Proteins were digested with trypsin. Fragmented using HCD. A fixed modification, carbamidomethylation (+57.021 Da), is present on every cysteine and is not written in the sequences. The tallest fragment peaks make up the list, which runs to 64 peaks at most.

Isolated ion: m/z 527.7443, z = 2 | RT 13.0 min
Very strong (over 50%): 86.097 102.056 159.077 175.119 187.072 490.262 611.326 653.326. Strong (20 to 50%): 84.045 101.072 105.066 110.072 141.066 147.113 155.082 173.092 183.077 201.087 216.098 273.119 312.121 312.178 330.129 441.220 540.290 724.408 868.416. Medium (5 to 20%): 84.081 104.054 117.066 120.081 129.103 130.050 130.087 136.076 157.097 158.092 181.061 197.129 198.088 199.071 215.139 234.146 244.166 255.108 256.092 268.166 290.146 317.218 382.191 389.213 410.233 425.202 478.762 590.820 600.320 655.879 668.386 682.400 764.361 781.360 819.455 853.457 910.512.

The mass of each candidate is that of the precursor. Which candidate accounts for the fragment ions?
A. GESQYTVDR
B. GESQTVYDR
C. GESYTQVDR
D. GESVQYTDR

A. Matched ions (b and y): 7 for A, 5 for B, 5 for C and 4 for D.

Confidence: 0.99
Annotated peaks: 653.326 is y5 | 175.119 is y1 | 490.262 is y4 | 159.077 is a2 | 187.072 is b2 | 102.056 is immonium E | 101.072 is immonium Q | 868.416 is y7 | 84.045 is immonium E-H2O | 273.119 is y2-NH3 | 290.146 is y2 | 389.213 is y3 | 764.361 is y6-NH3 | 136.076 is immonium Y | 382.191 is y6-H2O++ | 158.092 is y1-NH3 | 256.092 is b3-H2O
Probable co-eluting peptide: EAELAVEHR [z=2] - 201.087 is b2 | 312.178 is y2 | 330.129 is b3 | 441.220 is y3 | 540.290 is y4 | 611.326 is y5 | 724.408 is y6 | 853.457 is y7